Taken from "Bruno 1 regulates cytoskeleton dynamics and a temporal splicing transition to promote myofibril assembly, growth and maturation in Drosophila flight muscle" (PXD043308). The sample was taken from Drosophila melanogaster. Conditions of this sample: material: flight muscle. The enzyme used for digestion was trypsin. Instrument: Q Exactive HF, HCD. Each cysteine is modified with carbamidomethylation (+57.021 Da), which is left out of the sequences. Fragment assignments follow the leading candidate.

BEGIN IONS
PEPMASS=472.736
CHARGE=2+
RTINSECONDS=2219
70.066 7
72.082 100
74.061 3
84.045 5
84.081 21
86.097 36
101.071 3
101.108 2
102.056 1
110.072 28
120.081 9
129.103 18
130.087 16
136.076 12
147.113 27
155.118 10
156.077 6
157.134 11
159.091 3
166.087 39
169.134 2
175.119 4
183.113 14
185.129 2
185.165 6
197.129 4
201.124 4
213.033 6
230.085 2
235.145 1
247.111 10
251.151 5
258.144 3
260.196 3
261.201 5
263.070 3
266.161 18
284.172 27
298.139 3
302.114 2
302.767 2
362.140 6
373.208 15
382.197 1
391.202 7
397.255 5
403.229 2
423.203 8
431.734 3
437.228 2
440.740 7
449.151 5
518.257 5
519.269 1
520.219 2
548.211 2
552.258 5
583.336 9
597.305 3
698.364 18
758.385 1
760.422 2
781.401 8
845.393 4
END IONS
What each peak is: y1 = 147.113, y2 = 284.172, y3 = 397.255, y4 = 583.336, y5 = 698.364, y6 = 845.393, y6(2+) = 423.203, b2 = 247.111, b3 = 362.140, b4 = 548.211, y1-H2O = 129.103, y1-NH3 = 130.087, y2-H2O = 266.161, y6-CH4SO = 781.401, y6-CH4SO(2+) = 391.202, b2-CH4SO = 183.113, b3-CH4SO = 298.139, b5-CH4SO = 597.305, a4 = 520.219, parent-CH4SO(2+) = 440.740, int(IH) = 251.151, int(M[+15.9949]D) = 263.070, int(DW) = 302.114, int(WIH) = 437.228, int(M[+15.9949]DW) = 449.151, int(DWIH) = 552.258, imm. V = 72.082, imm. K-NH3 = 84.081, imm. L/I = 86.097, imm. K = 101.108, imm. H = 110.072, imm. W = 159.091
First choice: VM[+15.9949]DWIHK (prob. 0.99)
Monoisotopic mass: 943.4586 Da; Bonds covered: 6 of 6; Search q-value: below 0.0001; Residues whose order the peaks leave open: none